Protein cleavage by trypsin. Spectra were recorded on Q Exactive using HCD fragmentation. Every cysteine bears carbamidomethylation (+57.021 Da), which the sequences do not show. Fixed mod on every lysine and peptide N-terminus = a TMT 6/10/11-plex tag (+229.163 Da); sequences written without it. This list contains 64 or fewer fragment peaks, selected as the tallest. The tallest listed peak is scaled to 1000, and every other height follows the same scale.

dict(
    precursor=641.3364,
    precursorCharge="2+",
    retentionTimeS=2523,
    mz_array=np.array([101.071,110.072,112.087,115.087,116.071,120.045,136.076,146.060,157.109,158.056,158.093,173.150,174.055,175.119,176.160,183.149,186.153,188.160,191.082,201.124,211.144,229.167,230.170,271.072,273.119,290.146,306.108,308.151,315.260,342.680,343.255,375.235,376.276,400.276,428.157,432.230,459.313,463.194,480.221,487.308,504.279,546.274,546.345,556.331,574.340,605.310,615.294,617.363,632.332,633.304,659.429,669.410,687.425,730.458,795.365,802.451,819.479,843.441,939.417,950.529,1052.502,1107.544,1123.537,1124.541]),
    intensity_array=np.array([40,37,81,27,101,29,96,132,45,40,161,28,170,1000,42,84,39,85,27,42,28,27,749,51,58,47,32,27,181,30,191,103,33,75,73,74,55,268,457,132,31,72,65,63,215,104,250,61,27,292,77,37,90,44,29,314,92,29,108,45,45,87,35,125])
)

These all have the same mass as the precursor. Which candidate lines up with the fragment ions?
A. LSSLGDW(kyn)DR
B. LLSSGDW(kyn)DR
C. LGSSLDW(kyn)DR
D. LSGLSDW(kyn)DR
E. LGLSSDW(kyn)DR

Option C.

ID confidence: 90%
Assignments: 112.087 = imm. R-17, 157.109 = y1-18, 158.093 = y1-17, 175.119 = y1, 201.124 = int SL, 230.170 = whole tag, 273.119 = y2-17, 290.146 = y2, 306.108 = int DW(kyn), 315.260 = a1, 343.255 = b1, 400.276 = b2, 459.313 = a3, 463.194 = y3-17, 480.221 = y3, 487.308 = b3, 546.345 = a4, 556.331 = b4-18, 574.340 = b4, 632.332 = precursor-18^2, 659.429 = a5, 669.410 = b5-18, 687.425 = b5, 795.365 = y6, 802.451 = b6, 939.417 = y8, 1107.544 = b8